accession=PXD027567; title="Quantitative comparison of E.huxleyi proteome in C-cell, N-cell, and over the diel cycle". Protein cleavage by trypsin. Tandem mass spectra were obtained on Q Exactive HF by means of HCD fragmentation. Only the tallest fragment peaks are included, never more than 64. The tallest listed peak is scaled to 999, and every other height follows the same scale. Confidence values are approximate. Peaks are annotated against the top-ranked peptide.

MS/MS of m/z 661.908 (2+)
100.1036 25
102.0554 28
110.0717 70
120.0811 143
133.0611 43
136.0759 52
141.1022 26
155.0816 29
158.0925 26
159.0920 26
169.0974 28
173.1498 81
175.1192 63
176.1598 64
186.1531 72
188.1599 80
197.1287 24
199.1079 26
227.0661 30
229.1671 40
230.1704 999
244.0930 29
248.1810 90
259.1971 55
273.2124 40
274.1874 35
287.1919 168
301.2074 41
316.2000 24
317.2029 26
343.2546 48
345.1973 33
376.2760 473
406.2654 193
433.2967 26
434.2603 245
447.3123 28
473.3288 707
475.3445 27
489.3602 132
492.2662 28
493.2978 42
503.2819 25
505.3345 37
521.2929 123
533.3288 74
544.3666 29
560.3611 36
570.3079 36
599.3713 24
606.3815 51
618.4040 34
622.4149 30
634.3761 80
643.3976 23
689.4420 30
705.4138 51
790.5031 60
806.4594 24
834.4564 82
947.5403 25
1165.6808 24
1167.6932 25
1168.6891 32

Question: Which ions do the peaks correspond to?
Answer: 376.2760 [y1 +K[+229.1629]], 489.3602 [y2 +L], 618.4040 [y3 +E], 689.4420 [y4 +A], 287.1919 [b1 +[+229.1629]-G], 434.2603 [b2 +F], 521.2929 [b3 +S], 634.3761 [b4 +L], 705.4138 [b5 +A], 834.4564 [b6 +E], 947.5403 [b7 +L], 503.2819 [b3-18], 259.1971 [a1], 406.2654 [a2], 493.2978 [a3], 606.3815 [a4], 806.4594 [a6], 102.0554 [imm E], 120.0811 [imm F], 230.1704 [tag ion]

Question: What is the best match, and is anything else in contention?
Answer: [+229.1629]-GFSLAELK[+229.1629], probability 0.99

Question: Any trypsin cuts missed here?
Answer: It has none.

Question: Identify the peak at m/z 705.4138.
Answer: At m/z 705.4138 the ion is b5, which denotes the first 5 residues (GFSLA), charge 1+.

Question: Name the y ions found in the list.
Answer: y1, y2, y3 and y4.